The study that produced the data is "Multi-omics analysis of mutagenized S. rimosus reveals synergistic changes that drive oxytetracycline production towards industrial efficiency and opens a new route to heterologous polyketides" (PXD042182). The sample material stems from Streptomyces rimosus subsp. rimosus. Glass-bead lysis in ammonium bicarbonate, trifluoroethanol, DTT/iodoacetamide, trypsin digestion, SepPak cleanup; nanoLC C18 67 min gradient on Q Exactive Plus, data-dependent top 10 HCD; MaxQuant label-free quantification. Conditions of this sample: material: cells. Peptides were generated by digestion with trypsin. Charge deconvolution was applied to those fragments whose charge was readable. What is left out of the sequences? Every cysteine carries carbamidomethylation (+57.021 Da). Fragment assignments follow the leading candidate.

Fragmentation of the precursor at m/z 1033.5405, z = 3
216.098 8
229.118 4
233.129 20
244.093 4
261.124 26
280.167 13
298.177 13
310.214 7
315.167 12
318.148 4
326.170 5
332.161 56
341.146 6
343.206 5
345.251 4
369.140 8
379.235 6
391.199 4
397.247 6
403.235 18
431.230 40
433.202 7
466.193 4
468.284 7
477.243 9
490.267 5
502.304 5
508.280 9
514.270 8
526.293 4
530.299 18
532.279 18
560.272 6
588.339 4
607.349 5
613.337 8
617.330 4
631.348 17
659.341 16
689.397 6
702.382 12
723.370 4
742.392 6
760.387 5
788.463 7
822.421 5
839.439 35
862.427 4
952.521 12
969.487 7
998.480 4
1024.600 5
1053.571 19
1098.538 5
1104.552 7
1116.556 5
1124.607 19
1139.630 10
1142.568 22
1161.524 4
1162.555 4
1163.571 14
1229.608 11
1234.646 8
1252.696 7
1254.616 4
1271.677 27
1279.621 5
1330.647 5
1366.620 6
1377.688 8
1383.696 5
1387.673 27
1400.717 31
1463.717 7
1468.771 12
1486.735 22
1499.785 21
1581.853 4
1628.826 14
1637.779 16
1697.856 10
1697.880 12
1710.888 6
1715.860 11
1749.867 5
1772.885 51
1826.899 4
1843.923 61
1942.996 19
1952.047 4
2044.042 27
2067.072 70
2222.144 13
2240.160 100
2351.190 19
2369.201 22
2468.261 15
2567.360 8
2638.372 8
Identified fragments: 345.251 = y3, 588.339 = y5, 702.382 = y6, 839.439 = y7, 952.521 = y8, 1053.571 = y9, 1124.607 = y10, 1271.677 = y11, 1400.717 = y12, 1499.785 = y13, 1628.826 = y14, 1715.860 = y15, 1772.885 = y16, 1843.923 = y17, 1942.996 = y18, 2044.042 = y19, 2240.160 = y21, 2369.201 = y22, 2468.261 = y23, 1234.646 = y23^2, 2567.360 = y24, 2638.372 = y25, 298.177 = b3, 532.279 = b5, 631.348 = b6, 1377.688 = b26^2, 822.421 = y7-NH3, 1383.696 = y12-NH3, 1697.856 = y15-H2O, 1826.899 = y17-NH3, 2222.144 = y21-H2O, 2351.190 = y22-H2O, 280.167 = b3-H2O, 514.270 = b5-H2O, 613.337 = b6-H2O, 216.098 = internal AGS, 229.118 = internal VE, 233.129 = internal PY-CO, 244.093 = internal QD, 261.124 = internal PY, 315.167 = internal VAGS, 326.170 = internal VEP, 332.161 = internal PYA, 397.247 = internal PVTV, 431.230 = internal PYAV, 468.284 = internal PVTVA, 530.299 = internal PYAVV, 659.341 = internal PYAVVE
Suggested sequence: VTPYAVVEPVTVAGSEVEFATLHNQDVVK
Conf.: 99%
Other possibilities: none close
Modifications: none
Theoretical neutral mass: 3097.5972 Da
Error: +0.8 ppm
Matched intensity: 66%
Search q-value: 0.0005
From protein: DNA ligase (ligA, A0ABY3YZN0)
Measured neutral mass: 3097.600 Da